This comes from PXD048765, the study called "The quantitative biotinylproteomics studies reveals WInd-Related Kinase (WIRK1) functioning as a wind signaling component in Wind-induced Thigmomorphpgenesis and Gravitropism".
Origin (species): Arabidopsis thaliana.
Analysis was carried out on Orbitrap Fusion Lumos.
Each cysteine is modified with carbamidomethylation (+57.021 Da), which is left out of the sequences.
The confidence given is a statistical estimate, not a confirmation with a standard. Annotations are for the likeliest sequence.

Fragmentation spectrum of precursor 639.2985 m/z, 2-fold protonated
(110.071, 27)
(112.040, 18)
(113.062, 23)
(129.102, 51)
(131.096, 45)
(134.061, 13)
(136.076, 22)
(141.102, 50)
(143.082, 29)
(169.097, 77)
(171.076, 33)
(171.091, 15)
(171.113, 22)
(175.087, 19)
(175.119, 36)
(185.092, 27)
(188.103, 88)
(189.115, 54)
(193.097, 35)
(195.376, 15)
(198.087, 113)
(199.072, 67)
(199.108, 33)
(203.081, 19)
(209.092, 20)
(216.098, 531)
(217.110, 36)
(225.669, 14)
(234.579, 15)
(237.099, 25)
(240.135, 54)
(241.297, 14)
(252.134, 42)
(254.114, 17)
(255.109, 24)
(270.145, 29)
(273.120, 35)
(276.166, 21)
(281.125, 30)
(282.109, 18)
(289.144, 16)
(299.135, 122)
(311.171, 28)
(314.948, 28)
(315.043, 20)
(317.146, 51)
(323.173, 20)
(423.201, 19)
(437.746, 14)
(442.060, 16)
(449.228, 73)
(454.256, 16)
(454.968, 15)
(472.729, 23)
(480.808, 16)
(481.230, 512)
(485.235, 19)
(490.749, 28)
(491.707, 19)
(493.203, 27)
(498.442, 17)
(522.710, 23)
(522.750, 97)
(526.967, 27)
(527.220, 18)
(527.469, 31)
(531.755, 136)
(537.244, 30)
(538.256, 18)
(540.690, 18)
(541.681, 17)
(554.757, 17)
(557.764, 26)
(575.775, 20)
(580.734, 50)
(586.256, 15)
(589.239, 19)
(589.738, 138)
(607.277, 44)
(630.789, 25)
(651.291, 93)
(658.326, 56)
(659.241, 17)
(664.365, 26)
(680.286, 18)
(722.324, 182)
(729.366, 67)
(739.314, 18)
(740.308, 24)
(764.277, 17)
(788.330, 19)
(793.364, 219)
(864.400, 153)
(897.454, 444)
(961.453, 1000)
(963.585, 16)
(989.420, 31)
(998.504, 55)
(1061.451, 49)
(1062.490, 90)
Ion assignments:
mz,ion
175.119,y_1 +R
276.166,y_2 +T
423.201,y_3 +M(+15.99)
537.244,y_4 +N
651.291,y_5 +N
722.324,y_6 +A
793.364,y_7 +A
864.400,y_8 +A
961.453,y_9 +P
481.230,y_9^2
1062.490,y_10 +T
531.755,y_10^2
216.098,b_2 +NT
317.146,b_3 +T
485.235,b_5 +PA
658.326,y_6-CH4SO
729.366,y_7-CH4SO
897.454,y_9-CH4SO
449.228,y_9-CH4SO^2
998.504,y_10-CH4SO
522.750,y_10-H2O^2
198.087,b_2-H2O
199.072,b_2-NH3
299.135,b_3-H2O
538.256,b_6-H2O
188.103,a_2
630.789,parent-NH3^2
141.102,internal-PA-CO
143.082,internal-AA
169.097,internal-PA
171.113,internal-TP-CO
199.108,internal-TP
240.135,internal-PAA
252.134,internal-TPA-H2O
270.145,internal-TPA
311.171,internal-PAAA
Sequence: NTTPAAANNM(+15.99)TR, 99%
Modifications: oxidation on M10
Calculated mass: 1276.5830 Da
Cleavages seen: 10 of 11
Observed mass: 1276.582 Da
Order not shown by the fragments: N1-T2